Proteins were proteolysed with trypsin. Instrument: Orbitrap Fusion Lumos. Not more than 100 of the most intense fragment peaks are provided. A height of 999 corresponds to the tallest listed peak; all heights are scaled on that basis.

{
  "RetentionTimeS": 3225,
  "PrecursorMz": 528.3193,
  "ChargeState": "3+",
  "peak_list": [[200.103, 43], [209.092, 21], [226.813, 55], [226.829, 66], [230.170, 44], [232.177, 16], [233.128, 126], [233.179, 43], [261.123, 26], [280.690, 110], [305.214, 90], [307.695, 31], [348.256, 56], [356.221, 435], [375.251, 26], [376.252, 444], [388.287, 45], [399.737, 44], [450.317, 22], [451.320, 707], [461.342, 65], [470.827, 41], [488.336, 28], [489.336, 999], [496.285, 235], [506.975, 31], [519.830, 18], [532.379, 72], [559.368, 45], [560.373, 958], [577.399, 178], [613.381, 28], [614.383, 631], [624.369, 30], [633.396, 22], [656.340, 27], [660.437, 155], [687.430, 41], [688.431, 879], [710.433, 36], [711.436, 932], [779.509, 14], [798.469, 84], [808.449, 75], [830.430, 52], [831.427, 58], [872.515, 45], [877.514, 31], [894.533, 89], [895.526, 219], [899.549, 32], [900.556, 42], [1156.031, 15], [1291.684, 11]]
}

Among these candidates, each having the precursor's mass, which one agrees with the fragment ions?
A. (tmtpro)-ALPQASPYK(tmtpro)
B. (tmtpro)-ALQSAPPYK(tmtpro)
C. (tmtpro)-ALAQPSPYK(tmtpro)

Candidate C. Number of matched b and y ions: 10 for A, 8 for B and 13 for C.

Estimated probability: 0.99
Peak assignments: 200.103 -> AQ internal, 233.128 -> PY-CO internal, 261.123 -> PY internal, 305.214 -> whole tag, 307.695 -> y2(2+), 348.256 -> a1, 356.221 -> y3(2+), 376.252 -> b1, 399.737 -> y4(2+), 451.320 -> y1, 461.342 -> a2, 489.336 -> b2, 532.379 -> a3, 560.373 -> b3, 614.383 -> y2, 660.437 -> a4, 688.431 -> b4, 711.436 -> y3, 798.469 -> y4, 872.515 -> b6, 877.514 -> y5-H2O, 895.526 -> y5